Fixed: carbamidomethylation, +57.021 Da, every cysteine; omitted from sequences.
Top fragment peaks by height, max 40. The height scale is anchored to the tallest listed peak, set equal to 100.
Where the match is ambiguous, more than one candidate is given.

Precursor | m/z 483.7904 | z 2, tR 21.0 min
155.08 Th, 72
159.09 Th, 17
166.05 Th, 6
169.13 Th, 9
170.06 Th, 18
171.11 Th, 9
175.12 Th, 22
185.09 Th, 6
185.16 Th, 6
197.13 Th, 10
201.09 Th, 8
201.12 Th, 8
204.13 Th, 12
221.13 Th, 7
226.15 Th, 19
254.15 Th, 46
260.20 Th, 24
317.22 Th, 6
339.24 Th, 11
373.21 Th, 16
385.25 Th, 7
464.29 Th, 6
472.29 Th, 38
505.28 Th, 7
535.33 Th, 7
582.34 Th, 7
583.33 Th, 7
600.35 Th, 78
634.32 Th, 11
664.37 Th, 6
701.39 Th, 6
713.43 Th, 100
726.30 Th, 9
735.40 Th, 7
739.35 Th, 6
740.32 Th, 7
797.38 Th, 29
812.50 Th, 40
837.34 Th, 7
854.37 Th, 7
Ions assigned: y1 +R 175.12, y3 +PI 385.25, y4 +S 472.29, y5 +Q 600.35, y6 +I 713.43, y7 +V 812.50, b2 +GP 155.08, b3 +V 254.15, y5-NH3 583.33, a3 226.15, int. PV-CO 169.13, int. SP 185.09, int. PV 197.13
Proposed peptides:
- GPVIQSPIR [99%]
Modified residues: none | Formula: C43H75N13O12 | Theoretical neutral mass: 965.5658 Da | Bonds covered: 6 of 8 | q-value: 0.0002

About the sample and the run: organism=Nicotiana benthamiana. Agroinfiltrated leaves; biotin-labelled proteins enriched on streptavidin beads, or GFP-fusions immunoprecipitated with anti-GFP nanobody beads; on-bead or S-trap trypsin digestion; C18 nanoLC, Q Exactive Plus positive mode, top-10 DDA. Recorded for this sample: material: leaf; treatment: biotin labelling; time: 2 h; extract: streptavidin enrichment of biotinylated proteins. Proteins were proteolysed with trypsin. Precursor fragmentation: HCD.